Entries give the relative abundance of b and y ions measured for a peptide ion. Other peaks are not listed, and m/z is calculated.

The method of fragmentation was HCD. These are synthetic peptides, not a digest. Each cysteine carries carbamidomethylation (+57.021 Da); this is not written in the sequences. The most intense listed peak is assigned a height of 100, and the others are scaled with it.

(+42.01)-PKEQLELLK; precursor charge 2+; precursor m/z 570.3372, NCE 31
147.113 ... 47 <y1>
260.197 ... 31 <y2>
268.166 ... 30 <b2>
373.281 ... 24 <y3>
384.200 ... 8 <b6++>
397.208 ... 26 <b3>
440.742 ... 3 <b7++>
502.324 ... 16 <y4>
525.267 ... 11 <b4>
615.408 ... 17 <y5>
638.351 ... 10 <b5>
743.466 ... 39 <y6>
767.393 ... 26 <b6>
872.509 ... 100 <y7>
880.477 ... 30 <b7>
993.562 ... 11 <b8>
1000.604 ... 49 <y8>

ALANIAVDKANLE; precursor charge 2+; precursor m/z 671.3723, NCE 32
148.060 ... 20 <y1>
185.128 ... 100 <b2>
256.166 ... 35 <b3>
261.145 ... 21 <y2>
370.208 ... 75 <b4>
375.187 ... 2 <y3>
430.230 ... 4 <y8++>
446.225 ... 2 <y4>
483.293 ... 29 <b5>
541.304 ... 1 <b11++>
554.330 ... 6 <b6>
574.320 ... 17 <y5>
653.398 ... 2 <b7>
689.346 ... 33 <y6>
768.425 ... 2 <b8>
788.415 ... 38 <y7>
859.452 ... 82 <y8>
967.557 ... 7 <b10>
972.536 ... 12 <y9>
1081.600 ... 11 <b11>
1086.579 ... 9 <y10>
1157.616 ... 8 <y11>
1194.684 ... 2 <b12>

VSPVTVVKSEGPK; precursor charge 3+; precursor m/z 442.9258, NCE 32
147.113 ... 7 <y1>
187.108 ... 61 <b2>
244.166 ... 16 <y2>
284.160 ... 9 <b3>
301.187 ... 36 <y3>
323.182 ... 4 <y6++>
372.716 ... 11 <y7++>
422.250 ... 11 <y8++>
430.230 ... 9 <y4>
472.774 ... 74 <y9++>
484.277 ... 3 <b5>
513.795 ... 4 <b10++>
517.262 ... 53 <y5>
522.308 ... 38 <y10++>
570.835 ... 80 <y11++>
583.345 ... 2 <b6>
614.351 ... 34 <y12++>
645.357 ... 50 <y6>
744.425 ... 74 <y7>
843.493 ... 35 <y8>
944.541 ... 100 <y9>
1026.583 ... 1 <b10>
1043.609 ... 17 <y10>

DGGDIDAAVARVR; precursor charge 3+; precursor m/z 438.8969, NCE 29
173.056 ... 24 <b2>
175.119 ... 5 <y1>
230.077 ... 10 <b3>
300.701 ... 2 <y5++>
336.219 ... 5 <y6++>
345.104 ... 9 <b4>
371.738 ... 49 <y7++>
429.251 ... 100 <y8++>
485.793 ... 63 <y9++>
501.326 ... 2 <y4>
543.307 ... 34 <y10++>
571.817 ... 67 <y11++>
600.328 ... 37 <y12++>

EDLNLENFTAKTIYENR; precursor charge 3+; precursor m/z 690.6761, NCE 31
175.119 ... 10 <y1>
245.077 ... 61 <b2>
289.162 ... 35 <y2>
358.161 ... 9 <b3>
418.204 ... 16 <y3>
462.251 ... 10 <y7++>
472.204 ... 9 <b4>
497.769 ... 8 <y8++>
548.293 ... 19 <y9++>
581.268 ... 77 <y4>
585.288 ... 5 <b5>
621.828 ... 25 <y10++>
678.849 ... 66 <y11++>
694.352 ... 37 <y5>
714.330 ... 1 <b6>
743.370 ... 100 <y12++>
795.400 ... 90 <y6>
799.912 ... 81 <y13++>
856.934 ... 67 <y14++>
913.476 ... 25 <y15++>
923.495 ... 41 <y7>
970.989 ... 8 <y16++>
994.532 ... 36 <y8>
1095.579 ... 40 <y9>
1242.648 ... 11 <y10>
1356.691 ... 8 <y11>
1485.733 ... 2 <y12>

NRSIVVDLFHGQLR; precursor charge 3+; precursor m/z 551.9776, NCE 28
175.119 ... 10 <y1>
305.675 ... 80 <y5++>
379.209 ... 20 <y6++>
392.719 ... 20 <b7++>
435.751 ... 40 <y7++>
471.267 ... 10 <b4>
473.283 ... 80 <y4>
493.264 ... 10 <y8++>
542.799 ... 20 <y9++>
570.336 ... 30 <b5>
591.325 ... 20 <b10++>
592.333 ... 10 <y10++>
610.342 ... 100 <y5>
757.410 ... 30 <y6>
784.431 ... 90 <b7>
985.521 ... 10 <y8>
1044.584 ... 40 <b9>

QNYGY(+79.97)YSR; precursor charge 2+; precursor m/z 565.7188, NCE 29
175.119 ... 8 <y1>
243.109 ... 13 <b2>
262.151 ... 14 <y2>
363.136 ... 4 <y5++>
406.172 ... 4 <b3>
425.214 ... 34 <y3>
444.668 ... 29 <y6++>
668.244 ... 32 <y4>
725.265 ... 100 <y5>
888.329 ... 55 <y6>
1002.372 ... 12 <y7>

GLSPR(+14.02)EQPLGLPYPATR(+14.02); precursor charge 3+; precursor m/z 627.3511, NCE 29
171.113 ... 4 <b2>
189.135 ... 2 <y1>
229.640 ... 1 <y4++>
258.145 ... 1 <b3>
359.698 ... 22 <y6++>
440.238 ... 8 <b8++>
458.272 ... 31 <y4>
496.780 ... 6 <b9++>
525.291 ... 18 <b10++>
581.833 ... 8 <b11++>
621.336 ... 9 <y5>
718.388 ... 100 <y6>
782.416 ... 13 <b7>
811.954 ... 5 <y14++>
831.472 ... 5 <y7>
855.470 ... 9 <y15++>
879.468 ... 4 <b8>
888.494 ... 19 <y8>
992.552 ... 5 <b9>
1049.574 ... 26 <b10>
1162.658 ... 28 <b11>

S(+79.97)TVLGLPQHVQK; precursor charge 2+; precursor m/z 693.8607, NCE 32
147.113 ... 5 <y1>
269.053 ... 5 <b2>
275.171 ... 7 <y2>
368.122 ... 34 <b3>
368.709 ... 7 <y6++>
374.240 ... 6 <y3>
425.251 ... 2 <y7++>
453.761 ... 3 <y8++>
481.206 ... 2 <b4>
510.303 ... 13 <y9++>
511.299 ... 16 <y4>
538.227 ... 2 <b5>
559.838 ... 3 <y10++>
639.357 ... 3 <y5>
736.410 ... 100 <y6>
849.494 ... 12 <y7>
906.516 ... 63 <y8>
1019.600 ... 39 <y9>
1118.668 ... 2 <y10>